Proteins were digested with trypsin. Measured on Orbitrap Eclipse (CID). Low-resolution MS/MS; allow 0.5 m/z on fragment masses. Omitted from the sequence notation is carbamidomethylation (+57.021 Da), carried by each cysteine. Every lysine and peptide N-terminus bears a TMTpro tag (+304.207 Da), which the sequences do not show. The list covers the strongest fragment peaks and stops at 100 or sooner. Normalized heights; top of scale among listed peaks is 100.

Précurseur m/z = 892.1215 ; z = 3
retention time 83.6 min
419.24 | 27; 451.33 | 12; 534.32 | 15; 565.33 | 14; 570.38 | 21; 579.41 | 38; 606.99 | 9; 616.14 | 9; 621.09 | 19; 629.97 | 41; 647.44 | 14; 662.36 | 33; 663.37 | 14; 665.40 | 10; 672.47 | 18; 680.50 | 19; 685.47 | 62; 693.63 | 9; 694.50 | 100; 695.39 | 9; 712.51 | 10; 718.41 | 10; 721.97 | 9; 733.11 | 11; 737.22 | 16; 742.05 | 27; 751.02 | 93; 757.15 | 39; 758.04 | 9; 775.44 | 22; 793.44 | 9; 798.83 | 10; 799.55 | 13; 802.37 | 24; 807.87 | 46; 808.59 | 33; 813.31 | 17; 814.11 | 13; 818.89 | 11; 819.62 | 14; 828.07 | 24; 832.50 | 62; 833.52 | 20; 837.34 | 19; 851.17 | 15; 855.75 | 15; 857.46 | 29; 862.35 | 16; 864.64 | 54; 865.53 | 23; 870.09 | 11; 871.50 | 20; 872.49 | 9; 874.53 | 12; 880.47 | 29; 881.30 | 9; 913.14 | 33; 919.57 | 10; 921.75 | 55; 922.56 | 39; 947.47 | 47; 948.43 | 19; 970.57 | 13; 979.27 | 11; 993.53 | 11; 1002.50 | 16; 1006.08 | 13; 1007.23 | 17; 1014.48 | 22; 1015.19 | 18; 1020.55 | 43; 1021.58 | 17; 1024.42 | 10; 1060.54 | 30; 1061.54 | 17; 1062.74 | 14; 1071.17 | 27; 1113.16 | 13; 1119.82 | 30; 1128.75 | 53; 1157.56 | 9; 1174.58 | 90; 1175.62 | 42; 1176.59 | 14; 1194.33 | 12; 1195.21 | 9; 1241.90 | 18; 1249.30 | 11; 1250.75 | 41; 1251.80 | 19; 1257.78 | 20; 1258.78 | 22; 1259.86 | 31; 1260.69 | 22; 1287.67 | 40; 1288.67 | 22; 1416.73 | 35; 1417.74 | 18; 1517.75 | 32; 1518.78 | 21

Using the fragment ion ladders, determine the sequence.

Charge 3+ and m/z 892.1215 put the neutral mass of the precursor at 2673.343 Da.

Reading from the C-terminal end, the y series starts at water plus a proton (19.018):
y ion 419.24: +400.22 = residues not identified by this step
y ion 534.32: +115.08 = D
y ion 647.44: +113.12 = L/I
y ion 718.41: +70.97 = A
y ion 832.50: +114.09 = N
y ion 947.47: +114.97 = D
y ion 1060.54: +113.07 = L/I
y ion 1174.58: +114.04 = N
y ion 1287.67: +113.09 = L/I
y ion 1416.73: +129.06 = E
y ion 1517.75: +101.02 = T
Delta (MH+ - last y): 1156.60 = residues not identified by this step

b ladder from the N-terminus, baseline proton = 1.007:
b ion 662.36: +661.35 = residues not identified by this step
b ion 775.44: +113.08 = L/I
b ion 919.57: +144.13 = tentatively G + S, order unknown
b ion 1020.55: +100.98 = T
b ion 1157.56: +137.01 = H

That gives <gap 661.35>L<gap 144.13>THTELNLDNALD<gap 400.22>; these steps do not settle the rest. Read L as L or I.

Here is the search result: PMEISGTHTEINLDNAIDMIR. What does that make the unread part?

661.35: (+304.21)-PME, 661.343 by calculation
144.13: SG, 144.053 by calculation
400.22: MIR, 400.226 by calculation
Its calculated mass is 2673.343 Da, and the precursor gives 2673.343.

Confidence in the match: secure, 99%
Fragment ions:
- 694.50: b10++
- 751.02: b11++
- 1174.58: y10
- 685.47: b10-H2O++
- 832.50: y7
- 921.75: b14++
- 864.64: b13++
- 1128.75: b18++
- 947.47: y8
- 807.87: b12++
- 1020.55: b7
- 1175.62: y10 isotope
- 629.97: b9++
- 1250.75: b20++
- 1287.67: y11
- 579.41: b8++
- 1416.73: y12
- 662.36: b3
- 913.14: b14-H2O++
- 1517.75: y13
- 1060.54: y9
- 419.24: y3
- 742.05: b11-H2O++
- 1071.17: b17++
- 828.07: y14++
- 775.44: b4
- 1014.48: b16++
- 1288.67: y11 isotope
- 1518.78: y13 isotope
- 833.52: y7 isotope
- 948.43: y8 isotope
- 1417.74: y12 isotope
- 1021.58: b7 isotope
- 1061.54: y9 isotope
- 1007.23: y18++
- 1002.50: b7-H2O
- 534.32: y4
- 663.37: b3 isotope
- 647.44: y5
- 1194.33: b19++
- 979.27: b15++
- 718.41: y6
- 919.57: b6
- 1157.56: b8